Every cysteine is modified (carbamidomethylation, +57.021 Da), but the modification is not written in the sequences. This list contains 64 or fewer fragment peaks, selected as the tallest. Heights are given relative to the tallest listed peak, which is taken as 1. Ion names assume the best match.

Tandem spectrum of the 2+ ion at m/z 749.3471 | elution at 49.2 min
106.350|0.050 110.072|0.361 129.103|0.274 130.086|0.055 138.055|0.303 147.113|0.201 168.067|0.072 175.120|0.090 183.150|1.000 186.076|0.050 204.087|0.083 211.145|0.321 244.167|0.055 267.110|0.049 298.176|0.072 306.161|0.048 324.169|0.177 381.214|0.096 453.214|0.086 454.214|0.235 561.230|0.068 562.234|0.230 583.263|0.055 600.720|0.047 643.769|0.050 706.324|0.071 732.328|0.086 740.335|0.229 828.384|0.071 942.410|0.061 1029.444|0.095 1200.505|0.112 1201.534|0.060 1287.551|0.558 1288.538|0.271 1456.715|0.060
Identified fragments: y1-H2O at 129.10, y1-NH3 at 130.09, y1 at 147.11, a2 at 183.15, b2 at 211.15, b3 at 298.18, y3 at 381.21, p-H2O²⁺ at 740.34, y8 at 828.38, y9 at 942.41, y10 at 1029.44, y12 at 1200.51, y13 at 1287.55
Potential peptides:
1. PLSGNSNSSGSESFK (confidence 99%)
Chemical formula: C61H96N18O26
Monoisotopic mass: 1496.6743 Da
Precursor error: +3.6 ppm
From protein: Protein SCAF11 (SCAF11, Q99590)
Neutral mass: 1496.680 Da
Residues whose order the peaks leave open: P1-L2, G4-N5, S8-E12, S13-F14

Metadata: The sample was prepared from Homo sapiens. Experimental condition: material: cell line; strain: TYKNU. Digestion enzyme: trypsin. The data were collected using HCD fragmentation.